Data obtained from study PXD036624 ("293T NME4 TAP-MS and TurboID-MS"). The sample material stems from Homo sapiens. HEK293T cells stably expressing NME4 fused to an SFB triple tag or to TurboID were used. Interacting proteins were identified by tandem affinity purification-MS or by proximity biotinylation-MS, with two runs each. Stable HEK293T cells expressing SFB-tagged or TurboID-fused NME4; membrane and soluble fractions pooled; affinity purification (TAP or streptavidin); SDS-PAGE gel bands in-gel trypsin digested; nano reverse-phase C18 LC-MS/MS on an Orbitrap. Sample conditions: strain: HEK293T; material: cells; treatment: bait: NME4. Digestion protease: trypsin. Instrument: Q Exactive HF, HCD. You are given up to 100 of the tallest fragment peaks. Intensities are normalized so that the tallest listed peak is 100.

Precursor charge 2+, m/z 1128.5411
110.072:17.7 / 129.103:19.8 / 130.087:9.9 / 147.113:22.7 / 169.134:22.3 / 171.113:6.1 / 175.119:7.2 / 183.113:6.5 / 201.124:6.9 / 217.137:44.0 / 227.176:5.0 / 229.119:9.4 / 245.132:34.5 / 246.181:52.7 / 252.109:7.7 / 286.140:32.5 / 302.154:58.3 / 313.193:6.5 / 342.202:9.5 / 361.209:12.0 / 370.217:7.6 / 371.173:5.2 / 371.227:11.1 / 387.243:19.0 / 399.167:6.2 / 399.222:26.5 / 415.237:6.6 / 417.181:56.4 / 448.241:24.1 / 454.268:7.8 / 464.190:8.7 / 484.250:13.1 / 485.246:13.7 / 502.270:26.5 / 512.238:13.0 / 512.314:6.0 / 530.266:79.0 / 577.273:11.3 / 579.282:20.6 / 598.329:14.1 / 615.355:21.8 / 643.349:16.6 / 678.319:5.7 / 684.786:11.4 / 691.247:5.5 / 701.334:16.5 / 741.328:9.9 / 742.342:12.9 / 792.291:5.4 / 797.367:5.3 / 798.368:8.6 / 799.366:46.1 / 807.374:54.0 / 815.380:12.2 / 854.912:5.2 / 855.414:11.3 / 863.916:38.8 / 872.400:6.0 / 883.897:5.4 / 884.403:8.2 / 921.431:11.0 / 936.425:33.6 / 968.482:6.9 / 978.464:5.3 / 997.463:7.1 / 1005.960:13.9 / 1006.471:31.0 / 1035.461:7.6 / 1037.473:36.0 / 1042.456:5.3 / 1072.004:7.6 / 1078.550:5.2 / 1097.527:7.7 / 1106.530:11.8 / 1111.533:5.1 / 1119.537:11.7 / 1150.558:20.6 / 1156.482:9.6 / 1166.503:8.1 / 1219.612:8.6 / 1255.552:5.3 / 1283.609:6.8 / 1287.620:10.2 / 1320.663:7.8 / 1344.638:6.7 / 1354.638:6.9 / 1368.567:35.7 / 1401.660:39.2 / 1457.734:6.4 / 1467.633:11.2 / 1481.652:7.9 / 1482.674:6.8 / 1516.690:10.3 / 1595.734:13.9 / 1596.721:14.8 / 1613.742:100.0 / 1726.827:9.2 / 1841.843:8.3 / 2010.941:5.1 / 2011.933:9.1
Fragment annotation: 147.11 is y1, 246.18 is y2, 361.21 is y3, 448.24 is y4, 579.28 is y5, 742.34 is y6, 799.37 is y7, 936.43 is y8, 1037.47 is y9, 1150.56 is y10, 1287.62 is y11, 1344.64 is y12, 1401.66 is y13, 701.33 is y13++, 1516.69 is y14, 1613.74 is y15, 807.37 is y15++, 1726.83 is y16, 863.92 is y16++, 1841.84 is y17, 921.43 is y17++, 1072.00 is y20++, 245.13 is b2, 302.15 is b3, 415.24 is b4, 530.27 is b5, 643.35 is b6, 1106.53 is b11, 1219.61 is b12, 1320.66 is b13, 1457.73 is b14, 1005.96 is b19++, 129.10 is y1-H2O, 130.09 is y1-NH3, 1595.73 is y15-H2O, 1596.72 is y15-NH3, 798.37 is y15-H2O++, 854.91 is y16-H2O++, 217.14 is a2, 387.24 is a4, 502.27 is a5, 615.36 is a6, 1119.54 is p-H2O++, 171.11 is internal-GL, 201.12 is internal-LD-CO, 229.12 is internal-LD, 252.11 is internal-GGH, 286.14 is internal-GLD, 342.20 is internal-LDL, 399.22 is internal-GLDL, 417.18 is internal-MGLD, 464.19 is internal-PDGGH, 577.27 is internal-PDGGHL, 110.07 is imm(H)
Shortlist:
1) IMGLDLPDGGHLTHGYMSDVK [99%]
Mods: none
Elemental formula: C98H154N26O31S2
Theoretical neutral mass: 2255.0715 Da
Error: -1.7 ppm
Matched intensity: 74%
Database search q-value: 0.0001
From protein: Serine hydroxymethyltransferase, mitochondrial (SHMT2, P34897)
Protein positions: 161-181
Organism: Homo sapiens
Measured neutral mass: 2255.068 Da
Order taken from the database: none